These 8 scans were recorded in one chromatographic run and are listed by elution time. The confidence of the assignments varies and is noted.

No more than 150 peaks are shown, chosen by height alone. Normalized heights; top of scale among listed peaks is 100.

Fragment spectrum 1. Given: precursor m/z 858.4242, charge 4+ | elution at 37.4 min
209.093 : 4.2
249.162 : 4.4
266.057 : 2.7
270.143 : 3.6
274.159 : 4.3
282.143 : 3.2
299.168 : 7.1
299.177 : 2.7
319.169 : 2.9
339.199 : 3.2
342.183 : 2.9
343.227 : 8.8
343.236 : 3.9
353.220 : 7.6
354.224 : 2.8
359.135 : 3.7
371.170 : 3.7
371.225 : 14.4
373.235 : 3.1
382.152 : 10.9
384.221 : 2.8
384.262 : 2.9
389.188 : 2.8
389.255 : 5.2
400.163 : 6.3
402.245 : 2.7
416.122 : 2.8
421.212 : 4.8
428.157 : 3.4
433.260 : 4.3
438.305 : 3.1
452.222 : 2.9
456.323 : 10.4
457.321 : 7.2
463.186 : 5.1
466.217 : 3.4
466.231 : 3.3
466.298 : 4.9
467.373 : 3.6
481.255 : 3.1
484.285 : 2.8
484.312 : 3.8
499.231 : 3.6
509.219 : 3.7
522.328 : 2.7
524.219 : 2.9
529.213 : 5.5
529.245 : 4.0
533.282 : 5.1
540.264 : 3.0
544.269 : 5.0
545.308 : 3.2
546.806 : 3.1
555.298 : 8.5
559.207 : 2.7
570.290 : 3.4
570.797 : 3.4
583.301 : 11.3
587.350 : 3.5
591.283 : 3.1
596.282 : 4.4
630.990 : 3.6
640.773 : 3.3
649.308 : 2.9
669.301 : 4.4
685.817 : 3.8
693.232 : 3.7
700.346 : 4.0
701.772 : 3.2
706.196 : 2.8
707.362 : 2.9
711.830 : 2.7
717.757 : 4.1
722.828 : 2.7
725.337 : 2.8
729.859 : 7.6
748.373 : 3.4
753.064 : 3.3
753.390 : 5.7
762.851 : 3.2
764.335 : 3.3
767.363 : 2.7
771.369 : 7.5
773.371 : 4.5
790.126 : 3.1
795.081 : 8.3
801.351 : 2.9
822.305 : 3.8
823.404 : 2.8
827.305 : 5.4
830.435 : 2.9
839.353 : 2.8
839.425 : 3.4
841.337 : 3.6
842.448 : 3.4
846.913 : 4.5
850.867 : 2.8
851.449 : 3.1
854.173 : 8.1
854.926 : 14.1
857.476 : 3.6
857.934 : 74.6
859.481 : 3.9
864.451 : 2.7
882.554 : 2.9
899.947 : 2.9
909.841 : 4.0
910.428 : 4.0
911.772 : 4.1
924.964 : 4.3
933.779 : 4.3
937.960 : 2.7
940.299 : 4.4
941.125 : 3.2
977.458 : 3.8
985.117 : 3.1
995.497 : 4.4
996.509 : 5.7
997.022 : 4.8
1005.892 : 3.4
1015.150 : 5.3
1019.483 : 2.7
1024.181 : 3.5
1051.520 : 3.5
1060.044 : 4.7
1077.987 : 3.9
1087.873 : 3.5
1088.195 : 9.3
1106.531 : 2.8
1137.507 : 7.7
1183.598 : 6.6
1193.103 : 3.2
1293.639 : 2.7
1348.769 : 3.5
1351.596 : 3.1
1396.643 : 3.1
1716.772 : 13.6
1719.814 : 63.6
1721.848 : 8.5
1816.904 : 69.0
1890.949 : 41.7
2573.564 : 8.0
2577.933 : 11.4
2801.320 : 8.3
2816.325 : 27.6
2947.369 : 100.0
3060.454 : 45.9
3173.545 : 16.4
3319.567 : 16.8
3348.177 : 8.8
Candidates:
- LGSLIMSC[Carbamidomethyl]ADQHQVPAGGALAVDRDGFSTEVTK	very likely, 90%
Modifications: carbamidomethylation on C8
Precursor error: +0.6 ppm
Ions assigned:
ion	m/z
a4	343.236
b4-H2O	353.220
b4-H2O isotope	354.224
b4	371.225
b5-H2O	466.298
b5	484.312
y10^2+	570.290
y10^2+ isotope	570.797
y19^3+	630.990
y23^3+	795.081
parent-NH3^4+	854.173
b16^2+	854.926
y26^3+	910.428
y20^2+	995.497
y32^3+	1106.531
y23-NH3^2+	1183.598
y19	1890.949
y27	2816.325
y28	2947.369
y29	3060.454
y30	3173.545

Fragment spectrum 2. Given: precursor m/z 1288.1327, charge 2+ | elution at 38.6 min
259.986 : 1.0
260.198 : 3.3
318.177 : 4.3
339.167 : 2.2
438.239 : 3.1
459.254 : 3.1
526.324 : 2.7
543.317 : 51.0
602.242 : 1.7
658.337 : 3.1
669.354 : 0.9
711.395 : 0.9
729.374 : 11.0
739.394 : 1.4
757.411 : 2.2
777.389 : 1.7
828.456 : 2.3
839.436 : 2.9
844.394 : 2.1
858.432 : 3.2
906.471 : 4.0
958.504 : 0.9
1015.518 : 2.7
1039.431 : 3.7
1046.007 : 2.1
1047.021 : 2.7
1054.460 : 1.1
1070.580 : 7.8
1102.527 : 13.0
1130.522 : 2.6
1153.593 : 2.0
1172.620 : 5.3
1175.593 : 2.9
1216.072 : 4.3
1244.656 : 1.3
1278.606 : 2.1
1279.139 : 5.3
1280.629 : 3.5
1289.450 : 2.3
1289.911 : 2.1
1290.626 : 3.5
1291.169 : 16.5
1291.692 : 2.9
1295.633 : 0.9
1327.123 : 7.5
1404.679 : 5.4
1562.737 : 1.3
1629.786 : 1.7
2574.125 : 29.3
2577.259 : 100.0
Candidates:
- LGTDVVTAAELTAC[Carbamidomethyl]ASSAQGEPGEIK	very likely, 90%
Modifications: carbamidomethylation on C14
Precursor error: +1.0 ppm
Ions assigned:
ion	m/z
y2	260.198
y5	543.317
y7	729.374
b8-H2O	739.394
b8	757.411
b9	828.456
y8-H2O	839.436
y10	1015.518
b11	1070.580
y11	1102.527
b12-H2O	1153.593
parent-H2O^2+	1279.139
b17-H2O	1629.786

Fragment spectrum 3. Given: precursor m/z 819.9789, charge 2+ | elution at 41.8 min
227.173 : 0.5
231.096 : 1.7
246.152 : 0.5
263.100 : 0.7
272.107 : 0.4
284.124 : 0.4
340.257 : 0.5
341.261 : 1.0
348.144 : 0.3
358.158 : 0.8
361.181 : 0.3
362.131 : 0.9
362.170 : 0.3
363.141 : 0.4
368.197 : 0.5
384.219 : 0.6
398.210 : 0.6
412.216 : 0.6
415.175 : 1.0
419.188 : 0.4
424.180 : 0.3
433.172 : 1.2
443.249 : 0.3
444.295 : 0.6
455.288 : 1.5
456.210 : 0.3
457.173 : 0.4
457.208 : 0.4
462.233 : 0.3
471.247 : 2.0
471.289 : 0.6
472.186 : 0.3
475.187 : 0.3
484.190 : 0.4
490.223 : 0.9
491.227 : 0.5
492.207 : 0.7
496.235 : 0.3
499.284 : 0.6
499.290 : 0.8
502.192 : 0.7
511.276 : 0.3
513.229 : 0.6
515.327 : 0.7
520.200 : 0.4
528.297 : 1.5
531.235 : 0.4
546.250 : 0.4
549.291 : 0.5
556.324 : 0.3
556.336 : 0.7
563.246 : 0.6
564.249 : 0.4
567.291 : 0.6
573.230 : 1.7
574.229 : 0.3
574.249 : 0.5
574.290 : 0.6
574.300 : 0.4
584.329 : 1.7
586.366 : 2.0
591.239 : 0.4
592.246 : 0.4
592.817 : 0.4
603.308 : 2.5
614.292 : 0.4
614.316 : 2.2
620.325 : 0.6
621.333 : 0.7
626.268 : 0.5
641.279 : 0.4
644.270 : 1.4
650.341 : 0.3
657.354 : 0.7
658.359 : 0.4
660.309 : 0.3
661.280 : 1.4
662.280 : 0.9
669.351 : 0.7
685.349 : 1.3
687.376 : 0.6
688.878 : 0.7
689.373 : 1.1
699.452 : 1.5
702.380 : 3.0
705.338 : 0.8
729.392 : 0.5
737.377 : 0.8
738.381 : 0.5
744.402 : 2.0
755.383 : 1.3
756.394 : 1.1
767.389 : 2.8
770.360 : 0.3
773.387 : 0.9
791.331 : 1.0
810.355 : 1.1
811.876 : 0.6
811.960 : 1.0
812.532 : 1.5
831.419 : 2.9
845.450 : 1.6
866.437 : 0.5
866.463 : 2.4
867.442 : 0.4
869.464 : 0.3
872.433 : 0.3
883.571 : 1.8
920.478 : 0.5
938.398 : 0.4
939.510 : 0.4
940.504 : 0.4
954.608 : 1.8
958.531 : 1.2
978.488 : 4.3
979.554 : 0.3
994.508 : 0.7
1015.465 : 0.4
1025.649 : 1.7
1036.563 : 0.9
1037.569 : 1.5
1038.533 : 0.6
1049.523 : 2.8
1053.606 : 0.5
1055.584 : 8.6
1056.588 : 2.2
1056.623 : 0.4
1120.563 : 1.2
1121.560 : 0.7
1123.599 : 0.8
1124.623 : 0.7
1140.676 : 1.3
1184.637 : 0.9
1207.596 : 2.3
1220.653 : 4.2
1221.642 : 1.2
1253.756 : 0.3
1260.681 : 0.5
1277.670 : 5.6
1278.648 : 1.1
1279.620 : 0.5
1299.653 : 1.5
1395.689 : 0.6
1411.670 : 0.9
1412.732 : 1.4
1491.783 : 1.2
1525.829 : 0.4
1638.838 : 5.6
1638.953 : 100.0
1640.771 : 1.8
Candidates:
- KGAELDAAALIAAGVIR	very likely, 90%
Modifications: none
Precursor error: -2.0 ppm
Ions assigned:
ion	m/z
b4-H2O	368.197
y4	444.295
a5	471.289
b5	499.284
y5	515.327
y6	586.366
b6	614.316
a7	657.354
a7 isotope	658.359
b7	685.349
y7	699.452
y8	812.532
y9	883.571
y10	954.608
y11	1025.649
b11-NH3	1036.563
b11	1053.606
b12	1124.623
y12	1140.676
y13	1253.756
parent	1638.953

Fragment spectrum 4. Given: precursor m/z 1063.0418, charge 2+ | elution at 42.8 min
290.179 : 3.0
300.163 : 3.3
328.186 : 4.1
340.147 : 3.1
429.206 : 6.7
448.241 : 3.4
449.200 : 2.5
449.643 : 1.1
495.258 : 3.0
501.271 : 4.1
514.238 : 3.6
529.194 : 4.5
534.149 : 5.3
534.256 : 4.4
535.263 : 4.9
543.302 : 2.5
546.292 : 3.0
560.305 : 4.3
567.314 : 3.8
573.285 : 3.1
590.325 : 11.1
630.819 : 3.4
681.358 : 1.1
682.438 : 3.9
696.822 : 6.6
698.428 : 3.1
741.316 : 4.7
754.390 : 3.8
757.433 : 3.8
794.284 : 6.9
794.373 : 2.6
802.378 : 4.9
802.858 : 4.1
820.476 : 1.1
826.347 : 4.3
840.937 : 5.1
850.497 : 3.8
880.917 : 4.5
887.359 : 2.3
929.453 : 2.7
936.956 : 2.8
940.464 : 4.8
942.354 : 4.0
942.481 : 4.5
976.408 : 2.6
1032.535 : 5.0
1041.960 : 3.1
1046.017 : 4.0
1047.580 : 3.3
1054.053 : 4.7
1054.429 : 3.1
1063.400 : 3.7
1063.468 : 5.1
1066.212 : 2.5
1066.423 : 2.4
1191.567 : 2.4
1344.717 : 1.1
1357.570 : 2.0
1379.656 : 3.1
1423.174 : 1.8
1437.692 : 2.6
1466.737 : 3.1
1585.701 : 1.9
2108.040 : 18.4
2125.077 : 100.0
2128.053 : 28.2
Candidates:
- LEGFIVSNHFDLYPQFAK	toss-up, 60%
Ions assigned:
ion	m/z
b4-H2O	429.206
b5	560.305
y5	590.325
parent-H2O^2+	1054.053
y11	1379.656
parent	2125.077

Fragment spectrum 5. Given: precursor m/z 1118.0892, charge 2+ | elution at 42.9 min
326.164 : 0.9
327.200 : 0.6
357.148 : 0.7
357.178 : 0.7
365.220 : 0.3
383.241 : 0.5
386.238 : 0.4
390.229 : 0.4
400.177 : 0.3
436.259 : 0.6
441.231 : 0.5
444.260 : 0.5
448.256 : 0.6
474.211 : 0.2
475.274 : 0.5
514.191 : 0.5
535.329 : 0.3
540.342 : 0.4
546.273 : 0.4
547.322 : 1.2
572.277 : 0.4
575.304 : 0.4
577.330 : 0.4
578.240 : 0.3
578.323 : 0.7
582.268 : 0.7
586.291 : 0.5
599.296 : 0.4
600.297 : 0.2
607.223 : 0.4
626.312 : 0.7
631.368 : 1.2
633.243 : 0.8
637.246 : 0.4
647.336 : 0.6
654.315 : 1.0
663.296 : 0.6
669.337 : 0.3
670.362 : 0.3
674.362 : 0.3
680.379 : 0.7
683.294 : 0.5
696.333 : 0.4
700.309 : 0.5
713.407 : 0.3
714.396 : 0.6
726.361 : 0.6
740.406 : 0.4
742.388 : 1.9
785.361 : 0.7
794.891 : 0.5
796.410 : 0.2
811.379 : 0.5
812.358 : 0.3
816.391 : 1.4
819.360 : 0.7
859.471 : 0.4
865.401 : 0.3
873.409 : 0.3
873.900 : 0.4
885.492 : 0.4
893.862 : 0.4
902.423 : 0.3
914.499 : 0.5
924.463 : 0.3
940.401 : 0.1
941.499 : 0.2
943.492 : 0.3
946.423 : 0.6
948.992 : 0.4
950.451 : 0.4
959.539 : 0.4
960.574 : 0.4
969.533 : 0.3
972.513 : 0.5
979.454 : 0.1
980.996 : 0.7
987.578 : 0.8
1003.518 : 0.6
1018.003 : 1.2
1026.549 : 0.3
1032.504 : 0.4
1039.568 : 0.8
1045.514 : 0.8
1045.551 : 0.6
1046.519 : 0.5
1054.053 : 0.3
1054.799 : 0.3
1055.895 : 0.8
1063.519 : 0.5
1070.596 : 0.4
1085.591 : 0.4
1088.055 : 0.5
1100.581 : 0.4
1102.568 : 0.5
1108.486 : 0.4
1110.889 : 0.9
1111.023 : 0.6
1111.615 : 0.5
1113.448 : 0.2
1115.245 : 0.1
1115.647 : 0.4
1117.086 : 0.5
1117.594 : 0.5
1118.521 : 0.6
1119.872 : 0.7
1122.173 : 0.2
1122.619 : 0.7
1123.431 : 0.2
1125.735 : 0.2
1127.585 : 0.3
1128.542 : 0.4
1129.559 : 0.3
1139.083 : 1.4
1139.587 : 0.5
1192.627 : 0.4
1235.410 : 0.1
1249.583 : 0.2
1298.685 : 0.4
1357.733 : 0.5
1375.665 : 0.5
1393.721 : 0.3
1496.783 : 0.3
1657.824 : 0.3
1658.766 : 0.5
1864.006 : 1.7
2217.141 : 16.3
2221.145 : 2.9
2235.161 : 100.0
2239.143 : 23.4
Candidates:
- QGWLTTEGFLDKIDENLKK	toss-up, 60%
Ions assigned:
ion	m/z
b5	586.291
y5	631.368
b6-H2O	669.337
b7	816.391
y7	859.471
b8	873.409
b17^2+	980.996
y8	987.578
y18-NH3^2+	1045.551
y18^2+	1054.053
y9-NH3	1085.591
y16	1864.006
parent	2235.161

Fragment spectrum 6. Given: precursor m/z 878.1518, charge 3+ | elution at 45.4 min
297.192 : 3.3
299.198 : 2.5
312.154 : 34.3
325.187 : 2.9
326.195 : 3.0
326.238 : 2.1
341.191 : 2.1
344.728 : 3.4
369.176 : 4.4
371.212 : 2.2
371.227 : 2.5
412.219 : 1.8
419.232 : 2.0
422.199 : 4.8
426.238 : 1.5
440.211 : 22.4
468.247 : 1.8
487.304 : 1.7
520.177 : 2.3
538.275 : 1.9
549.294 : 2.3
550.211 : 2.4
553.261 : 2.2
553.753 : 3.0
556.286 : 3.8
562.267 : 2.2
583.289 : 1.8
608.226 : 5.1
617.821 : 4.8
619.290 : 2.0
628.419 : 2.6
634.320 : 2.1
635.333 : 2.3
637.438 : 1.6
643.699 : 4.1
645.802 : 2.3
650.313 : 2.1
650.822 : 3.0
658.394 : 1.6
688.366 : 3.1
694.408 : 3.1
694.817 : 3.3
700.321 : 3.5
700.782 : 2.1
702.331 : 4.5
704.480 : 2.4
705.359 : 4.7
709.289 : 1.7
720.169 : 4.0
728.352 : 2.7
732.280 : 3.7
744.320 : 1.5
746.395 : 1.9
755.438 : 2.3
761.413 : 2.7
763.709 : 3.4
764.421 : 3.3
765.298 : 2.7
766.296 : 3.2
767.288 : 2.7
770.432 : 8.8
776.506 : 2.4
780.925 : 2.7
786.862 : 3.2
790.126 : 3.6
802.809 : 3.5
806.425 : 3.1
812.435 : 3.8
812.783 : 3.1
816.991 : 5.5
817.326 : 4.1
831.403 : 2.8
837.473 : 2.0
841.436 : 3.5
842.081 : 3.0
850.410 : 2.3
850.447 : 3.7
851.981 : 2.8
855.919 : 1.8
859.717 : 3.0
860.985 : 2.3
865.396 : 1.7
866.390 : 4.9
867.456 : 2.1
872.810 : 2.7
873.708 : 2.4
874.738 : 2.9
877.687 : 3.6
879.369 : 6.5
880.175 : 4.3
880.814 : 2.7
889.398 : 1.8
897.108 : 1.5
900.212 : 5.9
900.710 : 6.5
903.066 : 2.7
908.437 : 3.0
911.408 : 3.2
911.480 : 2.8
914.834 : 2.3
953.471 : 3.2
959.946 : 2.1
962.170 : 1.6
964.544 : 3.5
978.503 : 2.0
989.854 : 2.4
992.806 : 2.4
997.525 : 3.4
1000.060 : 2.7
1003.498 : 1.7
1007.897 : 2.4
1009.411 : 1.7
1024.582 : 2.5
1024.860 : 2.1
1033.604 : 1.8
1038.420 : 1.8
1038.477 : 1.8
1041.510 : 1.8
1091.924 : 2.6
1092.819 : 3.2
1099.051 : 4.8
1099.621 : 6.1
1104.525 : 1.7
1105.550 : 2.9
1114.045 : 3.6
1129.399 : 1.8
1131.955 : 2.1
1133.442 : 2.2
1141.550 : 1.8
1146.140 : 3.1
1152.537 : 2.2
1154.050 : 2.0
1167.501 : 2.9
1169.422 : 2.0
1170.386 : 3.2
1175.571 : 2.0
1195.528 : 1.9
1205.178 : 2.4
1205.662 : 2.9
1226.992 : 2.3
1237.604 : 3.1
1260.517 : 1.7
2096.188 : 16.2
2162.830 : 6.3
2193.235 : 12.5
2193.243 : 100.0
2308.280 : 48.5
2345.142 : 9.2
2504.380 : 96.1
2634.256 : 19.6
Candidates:
- GAPVDPPAPLVLIMHKPLGVVC[Carbamidomethyl]SHK	very likely, 90%
Modifications: carbamidomethylation on C22
Precursor error: -2.2 ppm
Ions assigned:
ion	m/z
a4	297.192
internal-PVD	312.154
b4	325.187
a5	412.219
b5-H2O	422.199
b5	440.211
b7	634.320
b8	705.359
y17^2+	964.544
y9-H2O	978.503
y18^2+	1000.060
y21-NH3^2+	1146.140
y19	2096.188
y20	2193.243
y21	2308.280
y23	2504.380

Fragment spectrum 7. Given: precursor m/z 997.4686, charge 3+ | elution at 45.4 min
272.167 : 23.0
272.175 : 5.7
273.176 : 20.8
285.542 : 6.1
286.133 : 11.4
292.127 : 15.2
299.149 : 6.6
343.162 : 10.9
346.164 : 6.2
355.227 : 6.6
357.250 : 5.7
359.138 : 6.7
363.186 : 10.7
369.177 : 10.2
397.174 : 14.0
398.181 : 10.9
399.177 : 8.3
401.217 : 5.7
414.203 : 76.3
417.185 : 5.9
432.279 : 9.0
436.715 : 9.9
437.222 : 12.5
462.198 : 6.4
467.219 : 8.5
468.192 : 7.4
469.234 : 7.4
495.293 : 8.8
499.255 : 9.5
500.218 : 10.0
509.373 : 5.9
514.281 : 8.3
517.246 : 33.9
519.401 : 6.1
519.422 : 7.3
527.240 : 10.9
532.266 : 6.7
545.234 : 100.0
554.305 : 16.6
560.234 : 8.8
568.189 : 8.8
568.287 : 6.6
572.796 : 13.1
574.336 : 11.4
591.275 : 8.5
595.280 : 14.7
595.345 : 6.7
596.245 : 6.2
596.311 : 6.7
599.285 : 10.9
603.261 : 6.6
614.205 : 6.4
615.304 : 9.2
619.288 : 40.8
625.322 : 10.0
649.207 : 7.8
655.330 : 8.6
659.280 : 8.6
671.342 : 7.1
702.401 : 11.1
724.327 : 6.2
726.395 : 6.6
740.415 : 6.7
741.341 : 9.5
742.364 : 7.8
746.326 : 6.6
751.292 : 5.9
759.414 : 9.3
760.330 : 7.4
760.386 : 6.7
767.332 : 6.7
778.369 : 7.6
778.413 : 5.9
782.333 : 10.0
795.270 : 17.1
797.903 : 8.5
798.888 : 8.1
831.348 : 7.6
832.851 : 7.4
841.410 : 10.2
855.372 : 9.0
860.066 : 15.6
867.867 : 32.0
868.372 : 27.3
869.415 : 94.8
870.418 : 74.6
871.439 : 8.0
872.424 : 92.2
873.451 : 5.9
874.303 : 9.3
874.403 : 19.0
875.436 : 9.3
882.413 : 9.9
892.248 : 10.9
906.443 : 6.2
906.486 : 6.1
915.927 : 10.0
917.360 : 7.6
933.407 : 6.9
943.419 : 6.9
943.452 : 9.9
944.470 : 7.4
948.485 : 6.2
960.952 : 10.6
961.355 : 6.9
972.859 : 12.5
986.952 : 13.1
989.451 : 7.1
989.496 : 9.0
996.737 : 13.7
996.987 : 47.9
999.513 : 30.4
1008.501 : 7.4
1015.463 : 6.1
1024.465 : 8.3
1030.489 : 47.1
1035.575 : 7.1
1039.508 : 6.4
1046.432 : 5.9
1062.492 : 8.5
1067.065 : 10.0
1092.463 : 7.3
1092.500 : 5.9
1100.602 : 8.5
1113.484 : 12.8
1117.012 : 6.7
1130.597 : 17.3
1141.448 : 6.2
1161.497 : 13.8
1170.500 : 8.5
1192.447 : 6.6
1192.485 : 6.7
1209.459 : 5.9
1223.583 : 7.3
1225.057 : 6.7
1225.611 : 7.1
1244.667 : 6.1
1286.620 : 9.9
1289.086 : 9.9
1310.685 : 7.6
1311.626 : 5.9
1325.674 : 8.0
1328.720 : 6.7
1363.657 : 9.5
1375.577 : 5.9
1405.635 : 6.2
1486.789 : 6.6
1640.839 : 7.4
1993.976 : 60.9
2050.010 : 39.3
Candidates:
- QDVAMPVGAPMC[Carbamidomethyl]DYQALISAPGVTMDPR	very likely, 90%
Modifications: carbamidomethylation on C12
Precursor error: +1.1 ppm
Ions assigned:
ion	m/z
y2	272.167
b3	343.162
b4-NH3	397.174
b4	414.203
y8^2+	436.715
y4-H2O	500.218
b5	545.234
y5	619.288
b7-NH3	724.327
b7	741.341
internal-PMC[Carbamidomethyl]DYQ	795.270
b9	869.415
b9 isotope	870.418
y8	872.424
y9	943.452
y10	1030.489
y21-NH3^2+	1117.012
y23^2+	1223.583
y24^2+	1289.086
y13-NH3	1310.685

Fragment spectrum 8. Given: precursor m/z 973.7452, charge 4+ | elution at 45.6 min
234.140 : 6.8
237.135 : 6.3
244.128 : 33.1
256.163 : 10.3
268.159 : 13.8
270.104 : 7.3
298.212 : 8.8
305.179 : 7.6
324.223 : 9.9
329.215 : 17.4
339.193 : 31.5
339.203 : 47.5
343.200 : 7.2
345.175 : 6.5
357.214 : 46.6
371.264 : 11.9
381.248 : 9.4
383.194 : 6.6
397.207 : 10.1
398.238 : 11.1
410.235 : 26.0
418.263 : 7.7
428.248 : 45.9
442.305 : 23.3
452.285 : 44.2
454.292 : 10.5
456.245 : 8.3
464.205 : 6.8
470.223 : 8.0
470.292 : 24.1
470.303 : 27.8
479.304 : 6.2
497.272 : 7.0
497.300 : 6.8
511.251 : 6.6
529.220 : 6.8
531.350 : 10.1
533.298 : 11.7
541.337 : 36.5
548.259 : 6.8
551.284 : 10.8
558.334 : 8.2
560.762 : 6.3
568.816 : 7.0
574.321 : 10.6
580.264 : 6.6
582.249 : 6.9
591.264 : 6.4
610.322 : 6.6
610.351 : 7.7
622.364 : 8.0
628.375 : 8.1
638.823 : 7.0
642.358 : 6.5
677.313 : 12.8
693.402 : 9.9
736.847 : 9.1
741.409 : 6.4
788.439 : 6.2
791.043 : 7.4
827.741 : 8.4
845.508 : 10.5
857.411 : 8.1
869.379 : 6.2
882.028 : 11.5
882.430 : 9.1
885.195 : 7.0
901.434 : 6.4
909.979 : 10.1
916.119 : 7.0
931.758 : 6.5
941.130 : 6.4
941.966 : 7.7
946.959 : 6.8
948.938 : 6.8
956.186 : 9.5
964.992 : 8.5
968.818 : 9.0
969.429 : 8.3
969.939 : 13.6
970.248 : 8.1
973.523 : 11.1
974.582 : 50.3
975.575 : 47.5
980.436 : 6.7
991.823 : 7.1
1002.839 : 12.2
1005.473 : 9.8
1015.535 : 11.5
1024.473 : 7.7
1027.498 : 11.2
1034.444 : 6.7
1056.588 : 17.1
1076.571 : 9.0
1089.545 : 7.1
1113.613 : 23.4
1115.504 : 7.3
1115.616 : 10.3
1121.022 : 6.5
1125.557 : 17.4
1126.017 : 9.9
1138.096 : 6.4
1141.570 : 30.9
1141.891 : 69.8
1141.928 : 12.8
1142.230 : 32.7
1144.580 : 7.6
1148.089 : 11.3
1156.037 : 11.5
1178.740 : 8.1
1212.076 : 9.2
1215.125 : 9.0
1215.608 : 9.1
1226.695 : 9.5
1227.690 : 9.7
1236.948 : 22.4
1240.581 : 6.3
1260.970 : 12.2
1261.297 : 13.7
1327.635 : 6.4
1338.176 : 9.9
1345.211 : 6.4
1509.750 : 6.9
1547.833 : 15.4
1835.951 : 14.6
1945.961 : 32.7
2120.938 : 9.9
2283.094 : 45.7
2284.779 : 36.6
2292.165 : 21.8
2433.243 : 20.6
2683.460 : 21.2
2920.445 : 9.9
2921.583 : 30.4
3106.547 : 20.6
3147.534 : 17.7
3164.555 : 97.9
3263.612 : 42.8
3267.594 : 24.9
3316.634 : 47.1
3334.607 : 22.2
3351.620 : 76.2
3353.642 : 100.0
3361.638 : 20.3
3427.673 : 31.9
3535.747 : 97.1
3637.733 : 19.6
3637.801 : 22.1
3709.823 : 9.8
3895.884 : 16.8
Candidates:
- IAATLASTGTQAMFVHPAEASHGDLGMIGPDDVVLALSK	very likely, 90%
Modifications: none
Precursor error: -0.8 ppm
Ions assigned:
ion	m/z
y2	234.140
internal-AAT	244.128
b3	256.163
internal-LAL	298.212
y3-H2O	329.215
b4-H2O	339.203
b4	357.214
internal-IGPD	383.194
y4	418.263
a5	442.305
b5-H2O	452.285
b5	470.292
y5	531.350
b6	541.337
b7-H2O	610.351
b7	628.375
y18-H2O^2+	909.979
b11	1015.535
y10	1056.588
y22-NH3^2+	1089.545
y11	1113.613
b23^2+	1125.557
y34^3+	1141.570
y24^2+	1215.125
y12	1226.695
y12 isotope	1227.690
y26^2+	1338.176
y23	2292.165
y30	3106.547
y33-NH3	3334.607
y33	3351.620
b34	3361.638
y35	3535.747

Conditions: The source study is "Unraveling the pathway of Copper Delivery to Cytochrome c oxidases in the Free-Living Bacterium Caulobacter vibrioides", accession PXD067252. The sample material stems from Caulobacter vibrioides NA1000. The proteins were cleaved with trypsin. Tandem mass spectra were obtained on timsTOF Pro.